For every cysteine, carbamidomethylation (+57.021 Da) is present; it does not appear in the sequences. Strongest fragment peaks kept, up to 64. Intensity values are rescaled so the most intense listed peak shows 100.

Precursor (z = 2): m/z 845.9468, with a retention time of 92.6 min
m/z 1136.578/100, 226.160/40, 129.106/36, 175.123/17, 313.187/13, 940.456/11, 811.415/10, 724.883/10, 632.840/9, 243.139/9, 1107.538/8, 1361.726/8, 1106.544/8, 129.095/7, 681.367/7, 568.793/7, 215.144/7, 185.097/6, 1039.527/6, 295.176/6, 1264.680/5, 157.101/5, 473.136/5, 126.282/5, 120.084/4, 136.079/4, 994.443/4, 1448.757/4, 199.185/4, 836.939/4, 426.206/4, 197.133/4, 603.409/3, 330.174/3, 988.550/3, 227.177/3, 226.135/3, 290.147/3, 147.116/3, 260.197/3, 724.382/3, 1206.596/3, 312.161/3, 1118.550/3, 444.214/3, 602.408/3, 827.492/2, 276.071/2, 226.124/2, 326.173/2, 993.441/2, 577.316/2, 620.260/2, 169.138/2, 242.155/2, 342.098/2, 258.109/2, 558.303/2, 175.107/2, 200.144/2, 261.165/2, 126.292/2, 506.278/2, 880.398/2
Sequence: LESPKPVESFASMLR (99%)
Backbone bonds with an ion: 10 of 14 | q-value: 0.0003 | Protein: Small ribosomal subunit protein bS1m (Mrps28, Q9CY16) | Protein positions: 70-84 | Taxon: Mus musculus | Measured neutral mass: 1689.879 Da | Order not shown by the fragments: L1-E2, S12-R15
Fragment matches: SPK-H2O internal 295.18, SPK internal 313.19, PVE internal 326.17, y4 506.28, y10++ 568.79, y5 577.32, y11++ 632.84, y12++ 681.37, y6 724.38, y13++ 724.88, y7 811.42, prec-H2O++ 836.94, y8 940.46, y9 1039.53, y10 1136.58, y11 1264.68, y12 1361.73, y13 1448.76

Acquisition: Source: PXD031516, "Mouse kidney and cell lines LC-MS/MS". The sample was sourced from Mus musculus. Recorded for this sample: genotype: wild type. For digestion, trypsin was used. Precursors were fragmented using HCD.